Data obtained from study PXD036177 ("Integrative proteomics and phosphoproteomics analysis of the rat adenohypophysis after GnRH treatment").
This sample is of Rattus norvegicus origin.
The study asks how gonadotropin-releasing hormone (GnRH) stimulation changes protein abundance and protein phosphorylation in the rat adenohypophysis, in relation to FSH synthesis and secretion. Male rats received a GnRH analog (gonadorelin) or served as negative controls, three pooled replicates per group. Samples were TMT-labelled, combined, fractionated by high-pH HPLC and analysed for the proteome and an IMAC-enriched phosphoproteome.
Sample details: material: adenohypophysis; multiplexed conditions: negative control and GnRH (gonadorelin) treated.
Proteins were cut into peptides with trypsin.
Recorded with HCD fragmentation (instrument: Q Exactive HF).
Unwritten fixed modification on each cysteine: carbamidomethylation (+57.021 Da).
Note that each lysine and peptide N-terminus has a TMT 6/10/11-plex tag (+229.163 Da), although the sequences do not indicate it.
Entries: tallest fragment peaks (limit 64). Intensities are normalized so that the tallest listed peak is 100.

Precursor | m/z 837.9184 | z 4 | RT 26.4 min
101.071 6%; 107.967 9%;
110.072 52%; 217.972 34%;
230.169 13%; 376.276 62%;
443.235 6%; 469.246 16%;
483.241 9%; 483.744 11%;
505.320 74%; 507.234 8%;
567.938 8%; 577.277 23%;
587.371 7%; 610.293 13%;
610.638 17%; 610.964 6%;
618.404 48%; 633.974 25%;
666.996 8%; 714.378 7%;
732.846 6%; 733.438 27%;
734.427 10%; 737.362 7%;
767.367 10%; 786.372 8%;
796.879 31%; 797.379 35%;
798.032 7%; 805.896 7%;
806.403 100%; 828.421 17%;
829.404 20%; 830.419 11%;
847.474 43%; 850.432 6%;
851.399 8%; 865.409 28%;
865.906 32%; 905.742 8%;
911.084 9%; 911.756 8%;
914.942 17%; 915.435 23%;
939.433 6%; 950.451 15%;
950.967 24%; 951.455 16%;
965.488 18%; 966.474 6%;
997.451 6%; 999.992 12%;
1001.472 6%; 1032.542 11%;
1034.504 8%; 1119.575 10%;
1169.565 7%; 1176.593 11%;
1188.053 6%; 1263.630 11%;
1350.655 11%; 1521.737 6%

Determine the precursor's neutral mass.
3347.644 Da, obtained as 4 × (m/z − 1.00728).

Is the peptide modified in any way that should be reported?
The answer is no.

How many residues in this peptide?
The peptide is 26 residues long.

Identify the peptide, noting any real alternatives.
- HFAENHPECLQHVAVSSGSGQNDLEK: 0.99

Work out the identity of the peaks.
[(101.071, "imm(Q)"), (110.072, "imm(H)"), (230.169, "tag ion"), (376.276, "y1+"), (483.241, "b6++"), (505.320, "y2+"), (577.277, "b12+++"), (610.293, "b13+++"), (618.404, "y3+"), (633.974, "b14+++"), (666.996, "b15+++"), (714.378, "b4+"), (732.846, "b10++"), (733.438, "y4+"), (796.879, "b11++"), (797.379, "b11++ isotope"), (828.421, "b5+"), (847.474, "y5+"), (865.409, "b12++"), (865.906, "b12++ isotope"), (911.084, "b23+++"), (914.942, "b13++"), (915.435, "b13++ isotope"), (950.451, "b14++"), (965.488, "b6+"), (999.992, "b15++"), (1032.542, "y7+"), (1034.504, "b16-H2O++"), (1119.575, "y8+"), (1176.593, "y9+"), (1263.630, "y10+"), (1350.655, "y11+")]

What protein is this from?
GMP reductase 1 (Gmpr, Q9Z244), residues 87 to 112.

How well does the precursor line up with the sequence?
Using the theoretical m/z of 837.9162, one obtains an error of +2.6 ppm.